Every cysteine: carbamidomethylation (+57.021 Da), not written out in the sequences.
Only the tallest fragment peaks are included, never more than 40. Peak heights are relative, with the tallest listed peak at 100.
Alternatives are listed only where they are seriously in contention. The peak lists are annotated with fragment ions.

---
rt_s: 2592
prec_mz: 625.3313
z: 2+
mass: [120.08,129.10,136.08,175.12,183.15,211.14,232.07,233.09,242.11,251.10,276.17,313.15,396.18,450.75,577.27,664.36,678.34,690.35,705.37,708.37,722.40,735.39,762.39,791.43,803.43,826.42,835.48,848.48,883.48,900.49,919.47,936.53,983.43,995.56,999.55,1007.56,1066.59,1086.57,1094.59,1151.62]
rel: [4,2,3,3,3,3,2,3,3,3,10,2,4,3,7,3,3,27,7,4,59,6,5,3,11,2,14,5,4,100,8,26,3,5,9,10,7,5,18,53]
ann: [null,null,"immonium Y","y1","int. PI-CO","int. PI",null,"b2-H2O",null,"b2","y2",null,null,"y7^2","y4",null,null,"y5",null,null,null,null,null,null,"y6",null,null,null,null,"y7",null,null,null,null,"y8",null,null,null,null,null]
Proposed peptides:
1) YSVPILWDTR (prob. 99%)
Elemental formula: C59H88N14O16
Monoisotopic mass: 1248.6503 Da
Precursor error: -1.8 ppm
Explained intensity: 41%
Bond coverage: 7 of 9
Protein match: GST C-terminal domain-containing protein (PPAR00522_LOCUS15399, A0A7S0VA80)
Location: 164-173
Observed mass: 1248.648 Da
Residues the ladder does not order: Y1-S2, W7-D8

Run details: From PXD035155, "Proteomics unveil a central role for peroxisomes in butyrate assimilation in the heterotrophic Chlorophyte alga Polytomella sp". The sample derives from Polytomella sp. SAG 198.80. Conditions of this sample: strain: SAG 198.80; material: cells; medium: HBP medium with butyrate (1 gC/L); time: exponential growth phase. Digestion of the proteins employed trypsin. Instrument = Q Exactive HF.